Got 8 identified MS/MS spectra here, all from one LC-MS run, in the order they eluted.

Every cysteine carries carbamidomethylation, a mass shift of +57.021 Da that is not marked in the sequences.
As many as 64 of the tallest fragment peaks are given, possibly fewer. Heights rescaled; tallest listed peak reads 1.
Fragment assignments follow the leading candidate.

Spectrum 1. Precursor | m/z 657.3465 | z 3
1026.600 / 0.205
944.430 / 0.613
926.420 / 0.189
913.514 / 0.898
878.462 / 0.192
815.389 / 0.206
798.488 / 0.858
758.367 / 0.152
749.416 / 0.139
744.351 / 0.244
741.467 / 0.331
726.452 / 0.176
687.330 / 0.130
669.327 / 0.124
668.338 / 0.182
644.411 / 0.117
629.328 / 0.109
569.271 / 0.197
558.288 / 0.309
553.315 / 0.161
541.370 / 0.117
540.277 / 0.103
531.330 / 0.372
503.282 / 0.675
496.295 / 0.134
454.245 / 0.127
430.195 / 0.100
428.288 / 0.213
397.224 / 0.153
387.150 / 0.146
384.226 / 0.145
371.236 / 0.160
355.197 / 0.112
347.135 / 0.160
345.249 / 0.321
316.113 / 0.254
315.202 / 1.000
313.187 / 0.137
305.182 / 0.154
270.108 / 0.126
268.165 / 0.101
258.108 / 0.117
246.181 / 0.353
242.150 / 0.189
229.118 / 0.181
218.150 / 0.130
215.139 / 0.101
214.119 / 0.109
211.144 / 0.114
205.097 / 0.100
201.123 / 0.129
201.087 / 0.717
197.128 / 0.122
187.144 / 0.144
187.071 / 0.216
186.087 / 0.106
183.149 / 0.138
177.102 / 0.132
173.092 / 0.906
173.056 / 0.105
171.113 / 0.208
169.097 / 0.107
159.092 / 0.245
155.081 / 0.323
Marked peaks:
  155.081 int GP
  159.092 Imm-W
  173.056 int DG
  173.092 a2
  183.149 int PL-CO
  187.071 int DA
  201.087 b2
  201.123 int LD-CO
  211.144 int PL
  229.118 int LD
  246.181 y2
  258.108 int AGE
  268.165 int GPL
  270.108 int DGP
  316.113 b3
  345.249 y3
  371.236 y6^2
  387.150 b4
  397.224 int PLW
  454.245 int GPLW
  496.295 int PLWV
  531.330 y4
  644.411 y5
  687.330 b7
  741.467 y6
  758.367 b8
  798.488 y7
  815.389 b9
  913.514 y8
  926.420 b10-H2O
  944.430 b10
  1026.600 y9
ID: AEDAKTAAGELDGPLWVVK
Assignment confidence: 99%
Precursor mass error: +1.0 ppm | Explained intensity: 60% | Protein: Succinate--CoA ligase [ADP-forming] subunit beta (sucC, Q5LXC4)

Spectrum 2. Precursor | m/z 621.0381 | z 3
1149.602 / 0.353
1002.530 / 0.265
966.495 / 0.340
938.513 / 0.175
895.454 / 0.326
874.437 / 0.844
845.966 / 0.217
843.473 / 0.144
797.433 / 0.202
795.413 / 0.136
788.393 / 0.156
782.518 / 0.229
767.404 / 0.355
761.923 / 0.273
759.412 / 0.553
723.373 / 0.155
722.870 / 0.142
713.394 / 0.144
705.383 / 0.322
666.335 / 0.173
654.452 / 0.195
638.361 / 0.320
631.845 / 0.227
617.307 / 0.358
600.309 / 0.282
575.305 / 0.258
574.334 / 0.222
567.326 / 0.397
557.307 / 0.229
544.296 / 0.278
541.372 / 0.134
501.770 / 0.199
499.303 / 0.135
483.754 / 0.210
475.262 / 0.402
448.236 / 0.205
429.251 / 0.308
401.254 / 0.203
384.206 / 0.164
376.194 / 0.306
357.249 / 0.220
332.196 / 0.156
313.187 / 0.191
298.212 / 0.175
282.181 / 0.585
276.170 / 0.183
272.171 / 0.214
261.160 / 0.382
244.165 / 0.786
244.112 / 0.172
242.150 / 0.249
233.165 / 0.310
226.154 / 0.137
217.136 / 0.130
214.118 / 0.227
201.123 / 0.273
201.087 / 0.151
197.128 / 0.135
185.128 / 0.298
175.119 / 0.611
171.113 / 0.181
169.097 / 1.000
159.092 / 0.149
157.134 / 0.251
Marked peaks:
  226.154 y2-H2O
  244.165 y2
  298.212 int LAL
  313.187 int QAL
  357.249 y3
  384.206 b7^2
  448.236 b8^2
  483.754 b9^2
  541.372 y5
  567.326 b5
  638.361 b6
  654.452 y6
  767.404 b7
  782.518 y7
  895.454 b8
  966.495 b9
ID: ARLPEAEQALQLALLPK
Assignment confidence: 90%
Precursor mass error: +4.9 ppm | Explained intensity: 25% | Protein: Peptide chain release factor 1 (prfA, Q5LQM7)
Probably co-isolated: GIPALFIFKDGQVVSNR (3+), giving b2 171.113, y1 175.119, y3 376.194, y4 475.262, y5 574.334, y7 759.412, y8 874.437, y9 1002.530, y10 1149.602

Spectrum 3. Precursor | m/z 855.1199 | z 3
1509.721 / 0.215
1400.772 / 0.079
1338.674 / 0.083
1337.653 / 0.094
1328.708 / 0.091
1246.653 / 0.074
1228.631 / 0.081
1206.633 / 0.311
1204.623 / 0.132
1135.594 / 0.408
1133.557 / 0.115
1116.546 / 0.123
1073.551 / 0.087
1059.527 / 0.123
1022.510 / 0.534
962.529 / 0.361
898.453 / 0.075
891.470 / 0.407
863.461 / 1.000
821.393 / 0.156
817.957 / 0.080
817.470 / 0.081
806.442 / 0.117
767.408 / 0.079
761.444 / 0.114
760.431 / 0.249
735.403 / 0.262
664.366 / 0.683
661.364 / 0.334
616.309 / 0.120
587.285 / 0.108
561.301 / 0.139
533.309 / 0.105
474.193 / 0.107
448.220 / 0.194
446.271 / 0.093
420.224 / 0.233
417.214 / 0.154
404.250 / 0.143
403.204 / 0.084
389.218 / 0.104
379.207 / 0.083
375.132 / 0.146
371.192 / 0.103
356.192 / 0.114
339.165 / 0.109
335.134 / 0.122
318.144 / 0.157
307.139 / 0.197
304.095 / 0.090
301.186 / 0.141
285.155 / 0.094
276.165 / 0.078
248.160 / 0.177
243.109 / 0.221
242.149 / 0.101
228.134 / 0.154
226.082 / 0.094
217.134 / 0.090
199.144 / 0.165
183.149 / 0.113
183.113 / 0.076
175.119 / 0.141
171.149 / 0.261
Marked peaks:
  228.134 int VGA
  242.149 int AGL
  248.160 y2
  285.155 int QVG
  307.139 a4
  318.144 int PYG
  335.134 b4
  356.192 int LNQ
  404.250 y4
  417.214 int PYGV
  420.224 a5
  448.220 b5
  533.309 a6
  561.301 b6
  664.366 y6
  735.403 y7
  806.442 y8
  863.461 y9
  962.529 y10
  1133.557 b13
  1204.623 y12
  1228.631 b14-H2O
ID: GGGYLLNTASAAGLLNQVGAAPYGVTK
Assignment confidence: 99%
Precursor mass error: -2.5 ppm | Explained intensity: 43% | Protein: Oxidoreductase, short chain dehydrogenase/reductase family (SPO1957, Q5LS13)
Probably co-isolated: VVGDMALMMVSQGLTR (2+), giving y1 175.119, b2 199.144, y2 276.165, b4 371.192, y4 446.271, y6 661.364, y7 760.431, y8 891.470, y9 1022.510, y10 1135.594, y11 1206.633, y14 1509.721

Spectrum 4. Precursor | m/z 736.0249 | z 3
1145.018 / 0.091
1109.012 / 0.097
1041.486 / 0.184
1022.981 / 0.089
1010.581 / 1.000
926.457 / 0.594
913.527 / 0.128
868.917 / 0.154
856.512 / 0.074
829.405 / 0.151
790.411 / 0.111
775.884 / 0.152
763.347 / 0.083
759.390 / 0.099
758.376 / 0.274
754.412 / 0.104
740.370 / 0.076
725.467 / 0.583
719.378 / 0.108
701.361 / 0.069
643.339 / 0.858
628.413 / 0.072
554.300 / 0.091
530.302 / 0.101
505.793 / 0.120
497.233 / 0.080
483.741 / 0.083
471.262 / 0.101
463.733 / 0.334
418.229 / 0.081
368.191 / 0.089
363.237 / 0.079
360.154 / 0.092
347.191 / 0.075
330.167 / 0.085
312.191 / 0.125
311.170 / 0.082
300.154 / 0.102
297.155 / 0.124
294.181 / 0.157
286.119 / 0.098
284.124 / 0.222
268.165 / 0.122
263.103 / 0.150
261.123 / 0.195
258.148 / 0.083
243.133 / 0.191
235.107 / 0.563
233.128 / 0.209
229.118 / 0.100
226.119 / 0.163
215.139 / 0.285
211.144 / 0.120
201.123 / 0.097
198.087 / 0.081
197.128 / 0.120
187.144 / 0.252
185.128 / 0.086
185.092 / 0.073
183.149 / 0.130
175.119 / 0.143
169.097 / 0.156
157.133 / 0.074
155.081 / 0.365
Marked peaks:
  235.107 a2
  258.148 y2-H2O
  263.103 b2
  284.124 int DPA
  294.181 int PLT-H2O
  297.155 int PQA
  300.154 int ALD
  312.191 int PLT
  330.167 y3-NH3
  347.191 y3
  360.154 b3
  368.191 int PQAA
  418.229 y4
  463.733 y9^2
  471.262 int PYPL
  497.233 int PQAAE
  643.339 y6
  719.378 int PYPLTF
  758.376 y7
  829.405 y8
  926.457 y9
  1041.486 y10
ID: DFPYPLTFALDPADPQAAEK
Assignment confidence: 90%
Precursor mass error: -4.6 ppm | Explained intensity: 41% | Protein: YibQ protein (SPO2148, Q5LRI0)
Probably co-isolated: LELANGGVIGGTIPGMPAVLLGR (3+), giving y1 175.119, b2 243.133, y6 628.413, y7 725.467, b8 754.412, y8 856.512, y9 913.527, y10 1010.581

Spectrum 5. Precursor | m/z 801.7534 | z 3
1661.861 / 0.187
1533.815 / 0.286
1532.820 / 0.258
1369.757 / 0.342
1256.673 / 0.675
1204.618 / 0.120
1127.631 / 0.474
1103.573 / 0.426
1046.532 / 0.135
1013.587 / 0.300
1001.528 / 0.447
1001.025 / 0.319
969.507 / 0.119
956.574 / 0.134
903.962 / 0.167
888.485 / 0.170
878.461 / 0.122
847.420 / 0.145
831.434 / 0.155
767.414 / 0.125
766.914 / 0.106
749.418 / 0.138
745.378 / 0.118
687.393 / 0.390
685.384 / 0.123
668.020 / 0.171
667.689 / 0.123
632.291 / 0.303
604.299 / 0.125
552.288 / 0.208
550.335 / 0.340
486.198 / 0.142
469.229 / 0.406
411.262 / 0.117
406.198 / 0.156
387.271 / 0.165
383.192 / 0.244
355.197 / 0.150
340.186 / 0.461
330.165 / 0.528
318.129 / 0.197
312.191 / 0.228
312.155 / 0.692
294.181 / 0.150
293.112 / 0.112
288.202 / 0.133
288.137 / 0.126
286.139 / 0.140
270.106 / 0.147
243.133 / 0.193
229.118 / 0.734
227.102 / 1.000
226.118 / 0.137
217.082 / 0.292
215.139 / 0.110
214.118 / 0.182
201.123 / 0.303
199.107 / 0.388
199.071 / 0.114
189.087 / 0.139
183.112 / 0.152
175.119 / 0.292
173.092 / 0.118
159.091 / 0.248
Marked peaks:
  159.091 Imm-W
  189.087 a2
  199.071 b2-H2O
  217.082 b2
  318.129 b3
  486.198 b4-H2O
  552.288 y10^2
  749.418 y7
  878.461 y8
  1103.573 y10
  1204.618 y11
ID: SETWLPTLVTATPQEGFDLAVK
Assignment confidence: 90%
Precursor mass error: +0.6 ppm | Explained intensity: 13% | Protein: Peroxidase (SPOA0172, Q5LL55)

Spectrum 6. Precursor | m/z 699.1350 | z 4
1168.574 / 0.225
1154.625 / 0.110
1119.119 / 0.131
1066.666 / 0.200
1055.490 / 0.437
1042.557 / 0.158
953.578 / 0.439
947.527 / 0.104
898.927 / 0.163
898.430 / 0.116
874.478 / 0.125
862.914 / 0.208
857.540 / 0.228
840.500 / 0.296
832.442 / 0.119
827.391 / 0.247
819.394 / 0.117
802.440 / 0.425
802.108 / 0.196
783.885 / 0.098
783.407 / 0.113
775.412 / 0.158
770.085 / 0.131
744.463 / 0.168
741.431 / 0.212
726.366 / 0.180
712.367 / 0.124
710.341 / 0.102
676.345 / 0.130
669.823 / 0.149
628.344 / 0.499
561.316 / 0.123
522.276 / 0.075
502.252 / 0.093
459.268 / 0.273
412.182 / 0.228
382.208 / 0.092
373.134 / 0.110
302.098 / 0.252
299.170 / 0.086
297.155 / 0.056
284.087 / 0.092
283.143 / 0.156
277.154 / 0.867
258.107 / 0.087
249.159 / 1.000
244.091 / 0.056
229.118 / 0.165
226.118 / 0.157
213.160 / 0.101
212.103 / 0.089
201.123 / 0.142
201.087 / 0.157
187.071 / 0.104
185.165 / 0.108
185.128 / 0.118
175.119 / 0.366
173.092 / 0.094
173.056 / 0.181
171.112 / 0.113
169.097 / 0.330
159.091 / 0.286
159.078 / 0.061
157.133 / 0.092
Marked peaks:
  175.119 y1
  226.118 int PAG
  244.091 int GAD
  249.159 a2
  277.154 b2
  297.155 int PAGA
  412.182 int PAGAD
  628.344 y5
  741.431 y6
  783.407 b8-H2O
  802.108 y22^3
  802.440 y22^3 13C
  840.500 y7
  947.527 y16^2
  953.578 y8
  1066.666 y9
ID: LYIPAGADVGKYINDHLLVIPNIER
Assignment confidence: 90%
Precursor mass error: -4.2 ppm | Explained intensity: 42% | Protein: Transcription regulator AsnC/Lrp ligand binding domain-containing protein (SPO1164, Q5LU91)
Probably co-isolated: DGEAASFGGHIGYNFDLGNR (3+), giving b2 173.056, b3 302.098, b4 373.134, y4 459.268, y9 1055.490, y10 1168.574

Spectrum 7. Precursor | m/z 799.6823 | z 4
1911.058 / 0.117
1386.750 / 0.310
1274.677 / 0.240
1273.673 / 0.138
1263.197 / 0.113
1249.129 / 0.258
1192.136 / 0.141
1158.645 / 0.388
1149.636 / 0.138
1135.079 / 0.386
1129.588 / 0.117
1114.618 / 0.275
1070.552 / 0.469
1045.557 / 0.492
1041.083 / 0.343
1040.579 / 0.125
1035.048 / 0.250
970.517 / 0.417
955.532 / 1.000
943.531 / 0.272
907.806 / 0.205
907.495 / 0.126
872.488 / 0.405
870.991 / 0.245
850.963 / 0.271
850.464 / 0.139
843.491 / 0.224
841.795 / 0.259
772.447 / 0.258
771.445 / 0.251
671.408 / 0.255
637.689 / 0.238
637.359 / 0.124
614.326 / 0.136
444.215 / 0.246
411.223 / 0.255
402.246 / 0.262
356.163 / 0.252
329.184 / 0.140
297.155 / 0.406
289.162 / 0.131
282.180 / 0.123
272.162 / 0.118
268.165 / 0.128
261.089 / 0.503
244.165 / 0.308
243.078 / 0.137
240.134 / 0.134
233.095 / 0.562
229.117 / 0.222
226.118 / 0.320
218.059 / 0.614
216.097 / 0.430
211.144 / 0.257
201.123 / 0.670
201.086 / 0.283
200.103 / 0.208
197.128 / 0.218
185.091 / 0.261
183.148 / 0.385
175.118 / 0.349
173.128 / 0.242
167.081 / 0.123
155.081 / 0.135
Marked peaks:
  200.103 int GAA
  218.059 b2
  226.118 int APG
  240.134 int AAP
  268.165 int GLP
  272.162 int SIA
  282.180 int PLA
  297.155 int AAPG
  411.223 int PLAE
  637.359 y17^3
  637.689 y17^3 13C
  841.795 y24^3
  850.464 y15^2
  850.963 y15^2 13C
  955.532 y17^2
  1040.579 y19^2
  1045.557 y9
  1149.636 y21^2
  1158.645 y10
  1273.673 y11
  1386.750 y12
ID: GCISIAAPGAAFGLPLAEIIDIGAEKDRLEK
Assignment confidence: 90%
Precursor mass error: -0.3 ppm | Explained intensity: 34% | Protein: Valine--tRNA ligase (valS, Q5LP30)

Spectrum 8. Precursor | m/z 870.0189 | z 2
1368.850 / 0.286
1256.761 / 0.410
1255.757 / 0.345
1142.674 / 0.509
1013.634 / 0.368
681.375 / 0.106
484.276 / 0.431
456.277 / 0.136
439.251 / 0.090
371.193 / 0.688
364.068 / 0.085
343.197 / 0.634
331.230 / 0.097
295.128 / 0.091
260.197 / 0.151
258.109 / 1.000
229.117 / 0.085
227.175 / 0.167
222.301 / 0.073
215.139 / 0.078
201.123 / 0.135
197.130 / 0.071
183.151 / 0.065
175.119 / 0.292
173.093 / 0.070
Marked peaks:
  201.123 int DI-CO
  227.175 int IL
  229.117 int DI
  258.109 b3
  260.197 y2
  331.230 y3
  343.197 a4
  371.193 b4
  484.276 b5
  1013.634 y10
  1142.674 y11
  1255.757 y12
  1256.761 y12 13C
  1368.850 y13
ID: AADILLEGVDKVLAALK
Assignment confidence: 90%
Precursor mass error: -0.5 ppm | Explained intensity: 82% | Protein: Adenylosuccinate lyase (purB, Q5LR27)

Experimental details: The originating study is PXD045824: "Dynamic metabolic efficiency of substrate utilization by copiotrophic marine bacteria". Organisms in this study: Alteromonas macleodii and Ruegeria pomeroyi DSS-3. Sample details: strain: DSS-3; material: cells; medium: glucose + acetate. Proteolytic enzyme: trypsin. What were the spectra measured on? Orbitrap Fusion.